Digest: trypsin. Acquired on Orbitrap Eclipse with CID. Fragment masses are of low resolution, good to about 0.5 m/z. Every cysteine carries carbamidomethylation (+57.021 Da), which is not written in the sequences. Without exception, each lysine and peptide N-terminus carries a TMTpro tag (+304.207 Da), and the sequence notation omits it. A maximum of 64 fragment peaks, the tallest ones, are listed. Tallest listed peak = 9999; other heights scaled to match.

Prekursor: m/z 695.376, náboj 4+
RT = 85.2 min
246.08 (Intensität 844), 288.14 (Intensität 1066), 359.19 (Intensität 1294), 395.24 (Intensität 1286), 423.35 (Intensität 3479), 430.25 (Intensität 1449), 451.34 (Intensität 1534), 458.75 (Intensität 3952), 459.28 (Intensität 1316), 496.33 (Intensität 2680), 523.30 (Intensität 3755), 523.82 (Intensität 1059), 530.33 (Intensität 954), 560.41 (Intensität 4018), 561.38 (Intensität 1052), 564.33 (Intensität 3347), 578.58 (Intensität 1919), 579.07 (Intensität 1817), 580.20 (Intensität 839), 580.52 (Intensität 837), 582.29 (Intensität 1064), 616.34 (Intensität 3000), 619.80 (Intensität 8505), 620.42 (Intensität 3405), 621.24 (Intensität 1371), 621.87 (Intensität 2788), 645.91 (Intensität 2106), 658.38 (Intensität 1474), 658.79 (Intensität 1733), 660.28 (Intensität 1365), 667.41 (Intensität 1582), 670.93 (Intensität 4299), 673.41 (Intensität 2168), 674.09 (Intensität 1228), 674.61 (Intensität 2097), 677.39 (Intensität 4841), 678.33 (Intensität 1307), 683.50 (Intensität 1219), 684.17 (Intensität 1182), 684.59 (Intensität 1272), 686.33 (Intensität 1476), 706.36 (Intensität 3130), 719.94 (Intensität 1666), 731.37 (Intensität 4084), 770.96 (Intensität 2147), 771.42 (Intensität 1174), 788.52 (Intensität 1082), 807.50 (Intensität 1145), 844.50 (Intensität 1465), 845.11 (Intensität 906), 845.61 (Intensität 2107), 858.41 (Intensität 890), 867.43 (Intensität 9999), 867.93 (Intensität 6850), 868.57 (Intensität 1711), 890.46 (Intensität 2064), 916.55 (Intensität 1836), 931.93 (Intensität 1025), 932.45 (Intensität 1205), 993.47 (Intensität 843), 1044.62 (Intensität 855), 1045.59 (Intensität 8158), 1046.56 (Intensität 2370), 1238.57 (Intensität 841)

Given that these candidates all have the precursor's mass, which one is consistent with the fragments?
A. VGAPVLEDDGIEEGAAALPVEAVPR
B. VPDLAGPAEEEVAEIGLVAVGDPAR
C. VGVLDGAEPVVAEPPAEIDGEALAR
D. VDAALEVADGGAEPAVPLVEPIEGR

Chosen: C (VGVLDGAEPVVAEPPAEIDGEALAR). Per candidate, the matched b and y ions number 0 for A, 3 for B, 19 for C and 0 for D.

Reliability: very high
Fragment ions: 246.08 = y2, 359.19 = y3, 430.25 = y4, 458.75 = b7²⁺, 560.41 = b3, 561.38 = b3 13C, 616.34 = y6, 619.80 = y12²⁺, 670.93 = b11²⁺, 673.41 = b4, 684.59 = y13²⁺, 706.36 = b12²⁺, 719.94 = y14²⁺, 731.37 = y7, 770.96 = b13²⁺, 788.52 = b5, 844.50 = y8, 845.61 = b6, 867.43 = y17²⁺, 916.55 = b7, 932.45 = y18²⁺, 1044.62 = y10, 1045.59 = b8, 1046.56 = b8 13C, 1238.57 = y12